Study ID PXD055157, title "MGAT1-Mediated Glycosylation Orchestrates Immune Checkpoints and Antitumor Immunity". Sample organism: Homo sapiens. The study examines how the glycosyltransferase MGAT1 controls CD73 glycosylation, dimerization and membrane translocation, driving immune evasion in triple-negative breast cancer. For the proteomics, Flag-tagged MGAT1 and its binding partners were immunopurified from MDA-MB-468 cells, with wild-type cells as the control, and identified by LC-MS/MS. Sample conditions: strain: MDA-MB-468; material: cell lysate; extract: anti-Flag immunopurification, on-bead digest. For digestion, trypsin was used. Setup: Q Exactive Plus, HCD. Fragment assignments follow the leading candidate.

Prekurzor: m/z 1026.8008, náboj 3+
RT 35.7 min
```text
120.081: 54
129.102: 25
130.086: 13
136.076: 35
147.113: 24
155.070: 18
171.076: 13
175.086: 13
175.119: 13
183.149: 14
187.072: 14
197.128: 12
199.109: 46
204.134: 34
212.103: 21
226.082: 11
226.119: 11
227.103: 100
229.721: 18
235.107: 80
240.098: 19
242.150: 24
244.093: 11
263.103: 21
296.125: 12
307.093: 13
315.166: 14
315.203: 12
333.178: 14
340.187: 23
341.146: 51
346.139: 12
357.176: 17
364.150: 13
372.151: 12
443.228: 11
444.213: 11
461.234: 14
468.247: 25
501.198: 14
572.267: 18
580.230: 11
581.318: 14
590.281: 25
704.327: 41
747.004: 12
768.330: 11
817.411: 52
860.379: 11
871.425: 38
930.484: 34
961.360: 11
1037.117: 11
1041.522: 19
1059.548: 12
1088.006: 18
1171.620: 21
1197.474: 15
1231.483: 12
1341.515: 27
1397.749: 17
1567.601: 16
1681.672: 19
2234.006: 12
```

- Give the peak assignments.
  120.08	immonium F
129.10	y1-H2O
130.09	y1-NH3
147.11	y1
187.07	internal EG
199.11	internal PE-CO
204.13	y2
212.10	internal NP
226.08	internal EN-H2O
227.10	internal PE
235.11	a2
242.15	internal LQ
244.09	internal EN
263.10	b2
315.17	y3-H2O
333.18	y3
340.19	internal PEL
341.15	internal PEN
346.14	b3-H2O
357.18	internal LNE
364.15	b3
372.15	internal NEQ
443.23	y4-H2O
444.21	y4-NH3
461.23	y4
468.25	internal PELQ
501.20	internal NEQE
572.27	y5-H2O
580.23	b5-H2O
590.28	y5
704.33	y6
768.33	b7-H2O
817.41	y7
930.48	y8
1041.52	y9-NH3
1171.62	y10
1197.47	b10
1341.52	b12
1397.75	y12
1567.60	b14
1681.67	b15

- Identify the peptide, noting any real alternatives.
  DFTSFSTHNC[Carbamidomethyl]SGPENPELQILNEQEGK, 99%

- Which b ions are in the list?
  b2, b3, b10, b12, b14 and b15.

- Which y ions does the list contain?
  y1, y2, y3, y4, y5, y6, y7, y8, y10 and y12.